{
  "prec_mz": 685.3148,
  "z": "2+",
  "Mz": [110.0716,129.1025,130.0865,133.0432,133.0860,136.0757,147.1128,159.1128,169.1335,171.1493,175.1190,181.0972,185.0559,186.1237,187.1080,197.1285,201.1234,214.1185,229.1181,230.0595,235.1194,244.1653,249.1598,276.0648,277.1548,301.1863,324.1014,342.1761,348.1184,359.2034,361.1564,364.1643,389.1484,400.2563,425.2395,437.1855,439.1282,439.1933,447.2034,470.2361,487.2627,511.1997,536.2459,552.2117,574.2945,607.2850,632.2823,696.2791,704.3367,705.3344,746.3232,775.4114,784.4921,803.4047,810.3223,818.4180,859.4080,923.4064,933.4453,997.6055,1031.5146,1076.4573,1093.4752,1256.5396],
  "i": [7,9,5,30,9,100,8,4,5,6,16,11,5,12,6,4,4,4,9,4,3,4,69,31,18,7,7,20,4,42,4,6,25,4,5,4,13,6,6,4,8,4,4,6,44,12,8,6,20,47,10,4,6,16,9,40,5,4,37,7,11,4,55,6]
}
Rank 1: LYC[+57.0215]DLMSQPSR
Chance of being right: 99%
Mods: carbamidomethylation on C3; Calculated mass: 1368.6166 Da; Mass error: -1.1 ppm; Share of listed intensity explained: 70%; Bond coverage: 9 of 10; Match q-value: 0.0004; Observed mass: 1368.615 Da
Peak annotations:
- C(cam) immonium, 133.0432
- Y immonium, 136.0757
- y1, 175.1190
- int. DL-28, 201.1234
- int. DL, 229.1181
- a2, 249.1598
- int. C[+57.0215]D, 276.0648
- b2, 277.1548
- int. YC[+57.0215], 324.1014
- y3-17, 342.1761
- y3, 359.2034
- int. C[+57.0215]DL, 389.1484
- b3, 437.1855
- int. YC[+57.0215]D, 439.1282
- y4-17, 470.2361
- y4, 487.2627
- b4, 552.2117
- y5, 574.2945
- y6, 705.3344
- y7, 818.4180
- y8, 933.4453
- y9-17, 1076.4573
- y9, 1093.4752
- y10, 1256.5396

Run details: Species listed for the study: Spodoptera frugiperda and Trichoplusia ni. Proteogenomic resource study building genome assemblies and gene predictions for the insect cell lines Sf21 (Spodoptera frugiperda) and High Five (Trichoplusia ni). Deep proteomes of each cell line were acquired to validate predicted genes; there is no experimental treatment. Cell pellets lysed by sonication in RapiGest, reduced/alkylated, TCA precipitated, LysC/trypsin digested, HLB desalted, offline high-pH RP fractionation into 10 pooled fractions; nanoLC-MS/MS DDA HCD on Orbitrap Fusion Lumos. The protease here was trypsin. Fragment m/z values are singly charged equivalents where a charge could be assigned, and as recorded otherwise.